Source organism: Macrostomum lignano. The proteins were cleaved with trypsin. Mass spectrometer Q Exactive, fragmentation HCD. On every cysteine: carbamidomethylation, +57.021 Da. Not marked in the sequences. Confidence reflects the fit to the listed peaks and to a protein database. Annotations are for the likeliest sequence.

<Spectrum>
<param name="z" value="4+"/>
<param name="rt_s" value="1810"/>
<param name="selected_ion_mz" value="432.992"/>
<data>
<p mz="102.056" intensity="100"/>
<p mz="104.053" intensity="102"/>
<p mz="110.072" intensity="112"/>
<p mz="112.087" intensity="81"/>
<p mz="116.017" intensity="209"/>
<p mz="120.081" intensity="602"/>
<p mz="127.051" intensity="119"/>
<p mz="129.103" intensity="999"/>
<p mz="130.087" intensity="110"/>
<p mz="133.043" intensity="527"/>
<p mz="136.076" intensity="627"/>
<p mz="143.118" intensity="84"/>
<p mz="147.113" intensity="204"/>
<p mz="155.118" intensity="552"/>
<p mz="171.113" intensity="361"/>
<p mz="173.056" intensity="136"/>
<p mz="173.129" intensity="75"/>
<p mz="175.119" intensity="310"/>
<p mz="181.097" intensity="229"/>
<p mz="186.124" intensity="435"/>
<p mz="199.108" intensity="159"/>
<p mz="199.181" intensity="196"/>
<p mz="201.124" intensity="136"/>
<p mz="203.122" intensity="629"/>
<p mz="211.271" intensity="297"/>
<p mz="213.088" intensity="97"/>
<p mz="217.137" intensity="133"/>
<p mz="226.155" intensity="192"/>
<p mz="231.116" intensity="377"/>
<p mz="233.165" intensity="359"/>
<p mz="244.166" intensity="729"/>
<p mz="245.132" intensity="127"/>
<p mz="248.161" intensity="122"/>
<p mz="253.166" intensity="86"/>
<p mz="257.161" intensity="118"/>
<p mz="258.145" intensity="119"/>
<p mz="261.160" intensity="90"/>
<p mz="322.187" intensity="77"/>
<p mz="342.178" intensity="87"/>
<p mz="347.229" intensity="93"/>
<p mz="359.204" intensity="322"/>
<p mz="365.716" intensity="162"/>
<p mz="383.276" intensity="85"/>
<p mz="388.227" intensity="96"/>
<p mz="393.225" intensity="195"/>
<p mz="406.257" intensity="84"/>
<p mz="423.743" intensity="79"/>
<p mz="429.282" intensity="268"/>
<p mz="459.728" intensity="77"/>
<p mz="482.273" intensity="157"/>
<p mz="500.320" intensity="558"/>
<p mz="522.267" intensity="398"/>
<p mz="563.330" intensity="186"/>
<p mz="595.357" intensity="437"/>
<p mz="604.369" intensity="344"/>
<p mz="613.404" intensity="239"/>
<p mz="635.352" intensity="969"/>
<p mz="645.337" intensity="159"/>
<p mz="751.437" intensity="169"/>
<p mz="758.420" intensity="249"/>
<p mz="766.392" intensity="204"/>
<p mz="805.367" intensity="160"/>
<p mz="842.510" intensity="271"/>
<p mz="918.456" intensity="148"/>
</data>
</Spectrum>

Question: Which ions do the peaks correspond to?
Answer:
147.113 y1 +K
244.166 y2 +P
429.282 y4 +GK
500.320 y5 +A
613.404 y6 +L
406.257 y8++ +PT
383.276 b3 +LLR
595.357 b5 +PD
758.420 b6 +Y
918.456 b7 +C
459.728 b7++
129.103 y1-H2O
130.087 y1-NH3
226.155 y2-H2O
199.181 a2
257.161 internal-AGK
482.273 internal-LRPD
112.087 immonium R-NH3
133.043 immonium C(cam)
136.076 immonium Y

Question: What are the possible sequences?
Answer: LLRPDYCPTLAGKPK
Confidence: confident
Looks chimeric with: VMLYPSR/2 at m/z 433.23, with y1 175.119, b2 231.116, y3 359.204, y4 522.267, y5 635.352, y6 766.392